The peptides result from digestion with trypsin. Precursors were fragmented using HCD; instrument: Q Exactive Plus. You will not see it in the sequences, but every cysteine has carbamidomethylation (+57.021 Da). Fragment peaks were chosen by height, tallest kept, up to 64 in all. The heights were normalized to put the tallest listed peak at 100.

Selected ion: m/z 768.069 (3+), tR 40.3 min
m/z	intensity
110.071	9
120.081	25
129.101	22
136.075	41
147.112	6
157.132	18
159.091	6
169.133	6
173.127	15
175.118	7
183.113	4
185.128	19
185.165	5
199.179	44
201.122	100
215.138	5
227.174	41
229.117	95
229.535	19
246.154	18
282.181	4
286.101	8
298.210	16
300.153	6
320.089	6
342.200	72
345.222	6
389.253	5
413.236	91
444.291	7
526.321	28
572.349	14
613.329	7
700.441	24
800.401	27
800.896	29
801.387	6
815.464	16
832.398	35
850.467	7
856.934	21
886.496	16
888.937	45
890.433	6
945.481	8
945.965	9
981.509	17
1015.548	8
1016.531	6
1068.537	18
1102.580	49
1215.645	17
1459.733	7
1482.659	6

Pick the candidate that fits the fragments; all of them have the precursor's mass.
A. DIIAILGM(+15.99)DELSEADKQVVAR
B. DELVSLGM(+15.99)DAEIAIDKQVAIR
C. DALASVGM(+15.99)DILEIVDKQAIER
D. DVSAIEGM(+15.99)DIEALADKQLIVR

A, sequence DIIAILGM(+15.99)DELSEADKQVVAR.

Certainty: 99%
Assigned peaks: 157.13 int. IA-CO | 175.12 y1+ | 185.13 int. IA | 199.18 int. II-CO | 201.12 a2+ | 227.17 int. II | 229.12 b2+ | 246.15 y2+ | 298.21 int. IIA | 320.09 int. GM(+15.99)D | 342.20 b3+ | 345.22 y3+ | 413.24 b4+ | 444.29 y4+ | 526.32 b5+ | 572.35 y5+ | 700.44 y6+ | 800.40 y15-CH4SO++ | 800.90 y15-CH4SO++ M+1 | 815.46 y7+ | 832.40 y15++ | 856.93 y16-CH4SO++ | 886.50 y8+ | 888.94 y16++ | 945.48 y17++ | 1015.55 y9+ | 1102.58 y10+ | 1459.73 y13+